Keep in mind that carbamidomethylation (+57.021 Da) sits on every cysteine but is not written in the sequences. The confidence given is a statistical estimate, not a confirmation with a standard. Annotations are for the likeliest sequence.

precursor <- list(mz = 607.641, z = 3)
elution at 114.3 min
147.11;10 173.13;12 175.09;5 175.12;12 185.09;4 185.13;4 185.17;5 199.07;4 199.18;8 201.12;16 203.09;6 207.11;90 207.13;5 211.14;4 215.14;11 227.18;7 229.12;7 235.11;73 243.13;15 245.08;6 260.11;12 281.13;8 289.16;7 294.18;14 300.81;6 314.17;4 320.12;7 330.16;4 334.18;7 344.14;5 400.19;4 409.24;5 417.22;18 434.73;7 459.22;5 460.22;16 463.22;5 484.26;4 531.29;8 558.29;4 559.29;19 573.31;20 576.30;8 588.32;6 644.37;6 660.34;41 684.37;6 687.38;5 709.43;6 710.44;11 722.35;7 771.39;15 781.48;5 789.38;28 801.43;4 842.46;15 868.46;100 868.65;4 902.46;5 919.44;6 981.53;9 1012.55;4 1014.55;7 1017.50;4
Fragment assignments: 175.12 (y1), 289.16 (y2), 417.22 (y3), 573.31 (y5), 660.34 (y6), 789.38 (y7), 902.46 (y8), 1017.50 (y9), 243.13 (b2), 330.16 (b3), 576.30 (b5), 919.44 (b8), 400.19 (y3-NH3), 459.22 (b4-H2O), 558.29 (b5-H2O), 215.14 (a2), 334.18 (internal-SFV), 344.14 (internal-VED), 463.22 (internal-ESFV)
Rank 1: IESFVVEDIESGVQNR
ID confidence: 0.99
Modified residues: none
Elemental formula: C78H125N21O29
Theoretical neutral mass: 1819.8952 Da
Intensity explained: 26%
Taxon: Rattus norvegicus

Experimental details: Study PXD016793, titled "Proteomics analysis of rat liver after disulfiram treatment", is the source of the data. Origin (species): Rattus norvegicus. Sample details: strain: Sprague-Dawley; material: liver; treatment: none (standard diet alone); dose: 0 mg/kg body weight; medium: standard diet; time: 12 weeks. The proteins had been digested by trypsin. Acquisition: HCD on Q Exactive.